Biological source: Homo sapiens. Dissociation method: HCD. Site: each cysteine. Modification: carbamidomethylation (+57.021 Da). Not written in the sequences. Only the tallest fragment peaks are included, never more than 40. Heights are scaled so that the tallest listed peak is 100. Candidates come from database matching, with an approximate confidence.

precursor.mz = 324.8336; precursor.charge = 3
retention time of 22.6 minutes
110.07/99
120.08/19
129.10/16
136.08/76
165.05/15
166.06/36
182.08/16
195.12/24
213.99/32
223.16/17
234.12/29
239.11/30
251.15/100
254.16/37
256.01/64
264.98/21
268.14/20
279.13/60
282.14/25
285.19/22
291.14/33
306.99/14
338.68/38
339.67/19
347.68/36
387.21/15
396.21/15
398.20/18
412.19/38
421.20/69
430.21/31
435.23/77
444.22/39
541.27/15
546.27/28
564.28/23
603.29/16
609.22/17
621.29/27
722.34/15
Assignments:
182.08	y1
279.13	y2
435.23	y3
564.28	y4
621.29	y5
722.34	y6
430.21	y7²⁺
251.15	b2
347.68	b6²⁺
396.21	b7²⁺
546.27	y4-H2O
603.29	y5-H2O
421.20	y7-H2O²⁺
338.68	b6-H2O²⁺
387.21	b7-H2O²⁺
223.16	a2
239.11	HT internal
254.16	RP internal
444.22	TGER internal
110.07	Imm-H
136.08	Imm-Y
Call: IHTGERPY
Confidence: 90%
Next best: LHTGERPY, probability 10%
Modified residues: none
Theoretical neutral mass: 971.4825 Da
Precursor mass error: -3.6 ppm
Backbone bonds with an ion: 7 of 7
Observed mass: 971.479 Da
Order taken from the database: none